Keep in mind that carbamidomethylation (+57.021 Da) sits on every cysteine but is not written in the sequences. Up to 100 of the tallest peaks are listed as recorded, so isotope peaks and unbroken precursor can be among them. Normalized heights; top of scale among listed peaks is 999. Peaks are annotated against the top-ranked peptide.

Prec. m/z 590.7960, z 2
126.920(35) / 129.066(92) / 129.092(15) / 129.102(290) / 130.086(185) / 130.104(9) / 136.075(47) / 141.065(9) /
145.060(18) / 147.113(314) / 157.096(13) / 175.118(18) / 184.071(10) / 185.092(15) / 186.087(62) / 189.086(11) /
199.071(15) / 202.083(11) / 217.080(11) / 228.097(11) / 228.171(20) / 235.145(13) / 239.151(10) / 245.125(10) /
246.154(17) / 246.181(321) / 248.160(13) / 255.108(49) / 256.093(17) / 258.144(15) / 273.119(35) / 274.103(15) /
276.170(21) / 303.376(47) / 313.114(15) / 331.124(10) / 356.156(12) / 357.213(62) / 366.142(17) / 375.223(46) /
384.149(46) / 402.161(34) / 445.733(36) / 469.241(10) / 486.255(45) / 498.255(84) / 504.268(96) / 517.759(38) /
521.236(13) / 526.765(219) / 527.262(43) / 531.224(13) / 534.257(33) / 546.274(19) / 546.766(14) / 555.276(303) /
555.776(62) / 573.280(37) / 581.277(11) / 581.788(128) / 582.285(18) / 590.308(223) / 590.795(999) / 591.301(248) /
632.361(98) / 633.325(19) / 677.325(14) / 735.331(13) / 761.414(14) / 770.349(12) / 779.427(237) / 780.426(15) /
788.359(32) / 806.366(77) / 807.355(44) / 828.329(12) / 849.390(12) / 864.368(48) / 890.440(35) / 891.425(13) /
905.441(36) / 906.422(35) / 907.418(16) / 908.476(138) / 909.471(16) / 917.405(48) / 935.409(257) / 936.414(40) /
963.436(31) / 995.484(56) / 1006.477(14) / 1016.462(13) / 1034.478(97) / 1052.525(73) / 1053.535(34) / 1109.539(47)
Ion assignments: 129.066 b2; 129.102 y1-H2O; 130.086 y1-NH3; 130.104 y1-H2O 13C; 145.060 int GS; 147.113 y1; 184.071 int GGS-H2O; 186.087 b3; 189.086 int SE-CO; 199.071 int SE-H2O; 202.083 int GGS; 217.080 int SE; 228.171 y2-H2O; 245.125 a4; 246.181 y2; 255.108 b4-H2O; 256.093 int GSE-H2O; 258.144 int KE; 273.119 b4; 274.103 int GSE; 276.170 int FK; 331.124 int GGSE; 357.213 y3-H2O; 375.223 y3; 384.149 b5-H2O; 402.161 b5; 445.733 y7-H2O^2; 486.255 y4-H2O; 498.255 y8^2; 504.268 y4; 517.759 y9-H2O^2; 526.765 y9^2; 527.262 y9^2 13C; 531.224 b6-H2O; 534.257 int EFKE; 546.274 y10-H2O^2; 546.766 y10-NH3^2; 555.276 y10^2; 555.776 y10^2 13C; 581.788 p-H2O^2; 582.285 p-H2O^2 13C; 590.795 p^2; 591.301 p^2 13C; 632.361 y5; 677.325 b7; 761.414 y6-H2O; 779.427 y6; 780.426 y6 13C; 788.359 b8-H2O; 806.366 b8; 907.418 a9; 908.476 y7; 917.405 b9-H2O; 935.409 b9; 936.414 b9 13C; 1006.477 a10; 1016.462 b10-H2O; 1034.478 b10; 1052.525 y9; 1053.535 y9 13C; 1109.539 y10
Top candidate: AGGSEFKEEVK
Est. probability: 0.99
Modifications: none
Chemical formula: C51H81N13O19
Calculated mass: 1179.5772 Da
Precursor error: +0.2 ppm
Observed mass: 1179.577 Da
Order taken from the database: none

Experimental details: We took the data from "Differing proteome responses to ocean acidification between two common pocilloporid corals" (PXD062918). Source species: Stylophora pistillata. Experimental condition: material: whole body tissue; treatment: seawater pCO2 ~940 ppm; time: 62 days; medium: seawater at 28 C; method: Q Exactive HF, label-free. Cleaved with trypsin. Precursor fragmentation: HCD.